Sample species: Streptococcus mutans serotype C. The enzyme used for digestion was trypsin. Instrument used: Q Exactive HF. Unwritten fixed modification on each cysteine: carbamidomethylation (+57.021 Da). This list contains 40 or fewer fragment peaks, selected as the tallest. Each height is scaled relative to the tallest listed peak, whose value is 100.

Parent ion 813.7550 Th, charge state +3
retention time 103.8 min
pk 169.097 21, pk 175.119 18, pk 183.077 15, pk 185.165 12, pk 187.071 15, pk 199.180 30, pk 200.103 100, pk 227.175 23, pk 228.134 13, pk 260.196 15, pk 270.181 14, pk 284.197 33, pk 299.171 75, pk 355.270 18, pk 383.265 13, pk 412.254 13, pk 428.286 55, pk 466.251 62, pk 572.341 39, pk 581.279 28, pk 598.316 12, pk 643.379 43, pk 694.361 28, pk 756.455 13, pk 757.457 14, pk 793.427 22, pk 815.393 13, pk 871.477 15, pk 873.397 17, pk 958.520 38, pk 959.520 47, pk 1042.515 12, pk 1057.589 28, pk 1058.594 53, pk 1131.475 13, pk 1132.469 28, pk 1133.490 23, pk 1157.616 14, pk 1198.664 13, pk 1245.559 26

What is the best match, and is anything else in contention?
AQVIGETDNLNQVVSDIAGSPAIK
Match confidence: fairly high, 90%
Next best: none close

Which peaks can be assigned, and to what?
169.097 = int. PA, 183.077 = b2-NH3, 187.071 = int. GE, 200.103 = b2, 228.134 = int. QV, 260.196 = y2, 270.181 = int. VIG, 299.171 = b3, 412.254 = b4, 428.286 = y4, 572.341 = y6, 598.316 = b6, 643.379 = y7, 756.455 = y8, 871.477 = y9, 958.520 = y10, 1057.589 = y11

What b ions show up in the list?
b2, b3, b4 and b6.

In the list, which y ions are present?
y2, y4, y6, y7, y8, y9, y10 and y11.